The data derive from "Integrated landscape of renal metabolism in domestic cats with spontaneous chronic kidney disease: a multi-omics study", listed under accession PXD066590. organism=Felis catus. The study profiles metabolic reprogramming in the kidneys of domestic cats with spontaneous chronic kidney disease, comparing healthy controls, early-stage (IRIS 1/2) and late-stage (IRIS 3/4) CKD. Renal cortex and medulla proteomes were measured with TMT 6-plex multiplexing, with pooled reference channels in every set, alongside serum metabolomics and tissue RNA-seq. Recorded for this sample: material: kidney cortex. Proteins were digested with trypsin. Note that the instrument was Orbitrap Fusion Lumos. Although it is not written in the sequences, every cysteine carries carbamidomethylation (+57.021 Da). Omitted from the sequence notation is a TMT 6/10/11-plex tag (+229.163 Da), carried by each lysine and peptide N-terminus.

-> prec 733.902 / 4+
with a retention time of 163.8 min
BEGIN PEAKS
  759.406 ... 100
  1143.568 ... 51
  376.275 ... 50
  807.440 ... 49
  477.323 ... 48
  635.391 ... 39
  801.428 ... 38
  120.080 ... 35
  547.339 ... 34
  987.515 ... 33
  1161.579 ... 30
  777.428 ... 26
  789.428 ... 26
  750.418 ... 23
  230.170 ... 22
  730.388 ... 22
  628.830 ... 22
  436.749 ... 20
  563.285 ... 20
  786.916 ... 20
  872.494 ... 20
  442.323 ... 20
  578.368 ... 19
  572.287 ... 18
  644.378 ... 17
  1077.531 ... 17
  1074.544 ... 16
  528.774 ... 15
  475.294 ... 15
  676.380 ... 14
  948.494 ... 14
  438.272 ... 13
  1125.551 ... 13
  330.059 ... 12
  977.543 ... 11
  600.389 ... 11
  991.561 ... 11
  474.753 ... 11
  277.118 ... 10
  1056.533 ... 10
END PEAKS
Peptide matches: {"LVSDDLDSSLANLVGNLGIGN[Deamidated]GTTK": "99%"}
Calculated mass: 2931.5806 Da
Intensity explained: 59%
Protein: ENTH domain-containing protein (PICALM, A0ABI7YYW7)
Species: Felis catus
Stretches of unproven order: L1-V2, S3-D4, L10-L17, G18-I19
Assignments:
759.406 → b5
1143.568 → b9-H2O
376.275 → y1
807.440 → y6
477.323 → y2
635.391 → y4
987.515 → b7
1161.579 → b9
789.428 → y6-H2O
750.418 → y5
230.170 → tag ion
872.494 → b6
442.323 → b2
578.368 → y3
644.378 → b4
1074.544 → b8
977.543 → y8
1056.533 → b8-H2O